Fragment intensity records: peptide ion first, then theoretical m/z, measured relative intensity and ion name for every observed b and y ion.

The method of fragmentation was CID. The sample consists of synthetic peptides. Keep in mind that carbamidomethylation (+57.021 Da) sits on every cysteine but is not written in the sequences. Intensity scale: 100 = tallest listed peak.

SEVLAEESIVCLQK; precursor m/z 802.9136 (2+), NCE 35
275.1714 ... 4 y2
316.1503 ... 9 b3
388.2554 ... 10 y3
424.2390 ... 1 y7²⁺
429.2344 ... 5 b4
488.7602 ... 1 y8²⁺
500.2715 ... 8 b5
548.2861 ... 100 y4
553.2816 ... 1 y9²⁺
588.8001 ... 1 y10²⁺
629.3141 ... 13 b6
645.3421 ... 6 y11²⁺
647.3545 ... 63 y5
694.8763 ... 10 y12²⁺
758.3567 ... 20 b7
759.3976 ... 5 y13²⁺
760.4386 ... 20 y6
845.3887 ... 9 b8
847.4706 ... 36 y7
958.4728 ... 20 b9
976.5132 ... 29 y8
1057.5411 ... 49 b10
1105.5558 ... 34 y9
1176.5929 ... 26 y10
1217.5718 ... 12 b11
1289.6770 ... 10 y11
1330.6559 ... 9 b12
1388.7454 ... 1 y12
1458.7145 ... 24 b13

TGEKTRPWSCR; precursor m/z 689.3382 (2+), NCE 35
259.1345 ... 1 b5²⁺
288.1190 ... 4 b3
335.1496 ... 2 y2
353.1605 ... 1 y5²⁺
385.7114 ... 1 b7²⁺
416.2140 ... 5 b4
422.1816 ... 5 y3
481.7349 ... 7 y7²⁺
517.2617 ... 7 b5
522.2671 ... 1 b9²⁺
545.7823 ... 100 y8²⁺
602.2824 ... 9 b10²⁺
608.2609 ... 7 y4
610.3036 ... 6 y9²⁺
638.8144 ... 5 y10²⁺
673.3628 ... 36 b6
705.3137 ... 79 y5
770.4155 ... 1 b7
861.4148 ... 2 y6
956.4948 ... 8 b8
962.4625 ... 2 y7
1043.5269 ... 2 b9
1090.5575 ... 1 y8
1203.5575 ... 6 b10
1219.6001 ... 1 y9

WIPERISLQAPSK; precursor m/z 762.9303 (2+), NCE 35
234.1448 ... 1 y2
300.1707 ... 3 b2
322.1923 ... 2 y6²⁺
331.1976 ... 16 y3
365.7083 ... 1 y7²⁺
397.2234 ... 1 b3
398.2292 ... 1 b6²⁺
402.2347 ... 8 y4
441.7452 ... 1 b7²⁺
498.2873 ... 1 b8²⁺
500.3009 ... 3 y9²⁺
526.2660 ... 1 b4
530.2933 ... 2 y5
562.3166 ... 1 b9²⁺
613.3486 ... 100 y11²⁺
643.3774 ... 3 y6
646.3615 ... 1 b11²⁺
669.8906 ... 5 y12²⁺
682.3671 ... 3 b5
689.8775 ... 2 b12²⁺
730.4094 ... 10 y7
795.4512 ... 2 b6
843.4935 ... 3 y8
882.4832 ... 3 b7
995.5673 ... 6 b8
999.5945 ... 4 y9
1123.6259 ... 17 b9
1128.6372 ... 1 y10
1194.6630 ... 31 b10
1225.6899 ... 39 y11
1291.7157 ... 1 b11
1338.7739 ... 1 y12
1378.7478 ... 3 b12

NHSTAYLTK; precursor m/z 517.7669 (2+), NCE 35
147.1128 ... 1 y1
248.1605 ... 7 y2
252.1091 ... 43 b2
256.1166 ... 1 b5²⁺
262.6576 ... 1 y4²⁺
337.6483 ... 1 b6²⁺
339.1411 ... 7 b3
348.7000 ... 1 y6²⁺
361.2445 ... 4 y3
392.2160 ... 1 y7²⁺
394.1903 ... 1 b7²⁺
440.1888 ... 2 b4
444.7141 ... 1 b8²⁺
460.7455 ... 29 y8²⁺
511.2259 ... 3 b5
524.3079 ... 3 y4
595.3450 ... 10 y5
674.2892 ... 5 b6
696.3926 ... 46 y6
783.4247 ... 100 y7
787.3734 ... 11 b7
888.4210 ... 7 b8
920.4836 ... 1 y8

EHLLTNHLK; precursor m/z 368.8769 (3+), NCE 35
147.1128 ... 1 y1
199.1315 ... 1 y3²⁺
247.1421 ... 1 b4²⁺
256.1530 ... 1 y4²⁺
260.1969 ... 1 y2
267.1088 ... 1 b2
297.6659 ... 1 b5²⁺
306.6768 ... 1 y5²⁺
354.6874 ... 1 b6²⁺
363.2189 ... 100 y6²⁺
380.1928 ... 1 b3
397.2558 ... 1 y3
419.7609 ... 4 y7²⁺
423.2169 ... 1 b7²⁺
479.7589 ... 1 b8²⁺
488.2903 ... 1 y8²⁺
493.2769 ... 1 b4
511.2987 ... 1 y4
594.3246 ... 1 b5
612.3464 ... 1 y5
708.3675 ... 1 b6
725.4304 ... 1 y6

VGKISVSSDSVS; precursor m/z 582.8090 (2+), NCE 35
205.1183 ... 8 y2
285.1921 ... 24 b3
292.1503 ... 8 y3
336.2080 ... 1 b7²⁺
398.2762 ... 29 b4
407.1772 ... 4 y4
437.2375 ... 9 b9²⁺
480.7535 ... 16 b10²⁺
485.3082 ... 39 b5
494.2093 ... 17 y5
504.7640 ... 4 y10²⁺
530.2877 ... 100 b11²⁺
533.2748 ... 5 y11²⁺
671.4086 ... 23 b7
680.3098 ... 18 y7
758.4407 ... 8 b8
767.3417 ... 19 y8
873.4677 ... 41 b9
880.4258 ... 23 y9
960.4996 ... 39 b10
1008.5208 ... 5 y10
1059.5681 ... 12 b11
1065.5422 ... 6 y11

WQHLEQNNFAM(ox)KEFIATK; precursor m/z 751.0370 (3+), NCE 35
248.1605 ... 7 y2
283.1477 ... 2 b4²⁺
315.1452 ... 25 b2
319.1976 ... 9 y3
418.7475 ... 1 y7²⁺
432.2816 ... 4 y4
452.2041 ... 28 b3
492.2652 ... 6 y8²⁺
525.7412 ... 5 b8²⁺
527.7837 ... 6 y9²⁺
565.2881 ... 15 b4
579.3501 ... 13 y5
599.2755 ... 6 b9²⁺
601.3179 ... 9 y10²⁺
634.7940 ... 5 b10²⁺
658.3394 ... 8 y11²⁺
694.3307 ... 13 b5
708.3117 ... 22 b11²⁺
708.3926 ... 22 y6
715.3608 ... 13 y12²⁺
772.3592 ... 3 b12²⁺
779.3901 ... 16 y13²⁺
822.3893 ... 3 b6
836.4876 ... 15 y7
836.8805 ... 15 b13²⁺
900.4535 ... 100 y15²⁺
910.4147 ... 6 b14²⁺
936.4323 ... 5 b7
966.9567 ... 15 b15²⁺
983.5230 ... 16 y8
1002.4753 ... 10 b16²⁺
1050.4752 ... 5 b8
1052.9991 ... 10 b17²⁺
1054.5602 ... 18 y9
1197.5436 ... 4 b9
1201.6285 ... 2 y10
1268.5807 ... 4 b10
1315.6715 ... 1 y11
1415.6161 ... 2 b11
1429.7144 ... 1 y12
1557.7729 ... 1 y13
1672.7537 ... 1 b13

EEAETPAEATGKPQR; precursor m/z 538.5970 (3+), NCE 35
175.1190 ... 1 y1
200.6188 ... 1 y3²⁺
259.0925 ... 1 b2
293.1770 ... 1 y5²⁺
303.1775 ... 1 y2
330.1296 ... 1 b3
343.7008 ... 1 y6²⁺
379.2194 ... 1 y7²⁺
400.2303 ... 1 y3
443.7407 ... 1 y8²⁺
459.1722 ... 1 b4
479.2592 ... 1 y9²⁺
527.7856 ... 50 y10²⁺
528.3253 ... 36 y4
560.2198 ... 1 b5
578.3094 ... 100 y11²⁺
585.3467 ... 1 y5
607.7804 ... 1 b12²⁺
642.8307 ... 20 y12²⁺
678.3493 ... 19 y13²⁺
686.3944 ... 1 y6
720.3361 ... 1 b14²⁺
728.3098 ... 1 b7
742.8706 ... 1 y14²⁺
757.4315 ... 1 y7
857.3523 ... 1 b8
886.4741 ... 1 y8
928.3894 ... 1 b9
957.5112 ... 1 y9
1029.4371 ... 1 b10
1054.5640 ... 1 y10
1086.4586 ... 1 b11
1155.6117 ... 1 y11

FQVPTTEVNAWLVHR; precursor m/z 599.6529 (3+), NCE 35
175.1190 ... 1 y1
206.1268 ... 1 y3²⁺
276.1343 ... 22 b2
312.1779 ... 1 y2
375.2027 ... 11 b3
391.2270 ... 1 y6²⁺
411.2463 ... 1 y3
448.2485 ... 1 y7²⁺
472.2554 ... 1 b4
497.7827 ... 1 y8²⁺
524.3303 ... 1 y4
562.3040 ... 1 y9²⁺
573.3031 ... 1 b5
612.8278 ... 1 y10²⁺
663.3517 ... 1 y11²⁺
674.3508 ... 1 b6
710.4097 ... 1 y5
711.8781 ... 100 y12²⁺
761.4122 ... 68 y13²⁺
781.4468 ... 1 y6
803.3934 ... 1 b7
811.9199 ... 1 b14²⁺
825.4415 ... 2 y14²⁺
895.4897 ... 1 y7
902.4618 ... 1 b8
994.5581 ... 1 y8
1016.5048 ... 1 b9
1087.5419 ... 1 b10
1123.6007 ... 1 y9
1224.6484 ... 1 y10
1273.6212 ... 1 b11
1325.6960 ... 1 y11

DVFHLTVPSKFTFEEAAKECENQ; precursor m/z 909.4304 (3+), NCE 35
261.1194 ... 2 y2
357.1845 ... 1 b6²⁺
362.1711 ... 1 b3
390.1619 ... 1 y3
404.1687 ... 1 y6²⁺
455.2451 ... 1 b8²⁺
475.2058 ... 1 y8²⁺
499.2299 ... 16 b4
550.1926 ... 8 y4
562.8086 ... 1 b10²⁺
604.2484 ... 1 y10²⁺
612.3140 ... 33 b5
636.3428 ... 6 b11²⁺
677.7827 ... 3 y11²⁺
679.2352 ... 10 y5
686.8666 ... 7 b12²⁺
713.3617 ... 21 b6
728.3065 ... 1 y12²⁺
760.4008 ... 5 b13²⁺
807.3301 ... 46 y6
812.4301 ... 61 b7
824.9221 ... 16 b14²⁺
878.3672 ... 41 y7
889.4434 ... 30 b15²⁺
924.9620 ... 30 b16²⁺
949.4044 ... 61 y8
957.9305 ... 56 y16²⁺
960.4805 ... 57 b17²⁺
996.5149 ... 3 b9
1007.4648 ... 14 y17²⁺
1024.5281 ... 31 b18²⁺
1057.9886 ... 54 y18²⁺
1078.4470 ... 16 y9
1089.0493 ... 35 b19²⁺
1114.5306 ... 31 y19²⁺
1124.6099 ... 3 b10
1169.0646 ... 29 b20²⁺
1183.0601 ... 12 y20²⁺
1207.4895 ... 12 y10
1233.5859 ... 68 b21²⁺
1256.5942 ... 3 y21²⁺
1271.6783 ... 2 b11
1290.6074 ... 100 b22²⁺
1354.5580 ... 8 y11
1372.7260 ... 2 b12
1455.6056 ... 3 y12
1519.7944 ... 1 b13
1602.6741 ... 1 y13
1648.8369 ... 1 b14
1777.8795 ... 1 b15
1848.9166 ... 1 b16
1919.9537 ... 1 b17

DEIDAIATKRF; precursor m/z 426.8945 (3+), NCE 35
166.0863 ... 1 y1
225.6448 ... 1 y3²⁺
245.0768 ... 16 b2
276.1686 ... 1 y4²⁺
322.1874 ... 1 y2
358.1609 ... 1 b3
368.2292 ... 1 y6²⁺
403.7478 ... 4 y7²⁺
450.2823 ... 1 y3
461.2613 ... 35 y8²⁺
473.1878 ... 1 b4
517.8033 ... 100 y9²⁺
544.2249 ... 1 b5
551.3300 ... 1 y4
557.2986 ... 1 b10²⁺
582.3246 ... 1 y10²⁺
622.3671 ... 1 y5
657.3090 ... 1 b6
728.3461 ... 1 b7
735.4512 ... 1 y6
806.4883 ... 1 y7
921.5153 ... 1 y8

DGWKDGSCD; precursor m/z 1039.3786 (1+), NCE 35
294.0754 ... 1 y2
359.1350 ... 6 b3
381.1075 ... 1 y3
438.1289 ... 1 y4
487.2299 ... 7 b4
553.1559 ... 2 y5
602.2569 ... 17 b5
659.2784 ... 5 b6
681.2509 ... 30 y6
746.3104 ... 10 b7
867.3301 ... 12 y7
906.3411 ... 23 b8
924.3516 ... 100 y8

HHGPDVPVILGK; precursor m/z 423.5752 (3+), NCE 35
138.0662 ... 1 b2²⁺
147.1128 ... 1 y1
204.1343 ... 2 y2
215.1033 ... 1 b4²⁺
215.6548 ... 1 y4²⁺
272.6168 ... 30 b5²⁺
275.1251 ... 2 b2
313.7154 ... 100 y6²⁺
317.2183 ... 2 y3
322.1510 ... 77 b6²⁺
332.1466 ... 1 b3
363.2496 ... 3 y7²⁺
370.6774 ... 16 b7²⁺
430.3024 ... 9 y4
469.2895 ... 1 y9²⁺
476.7536 ... 2 b9²⁺
497.8002 ... 2 y10²⁺
529.3708 ... 10 y5
533.2957 ... 2 b10²⁺
544.2263 ... 17 b5
561.8063 ... 1 b11²⁺
626.4236 ... 65 y6
643.2947 ... 47 b6
725.4920 ... 3 y7
740.3475 ... 1 b7
839.4158 ... 1 b8
840.5189 ... 1 y8
952.4999 ... 1 b9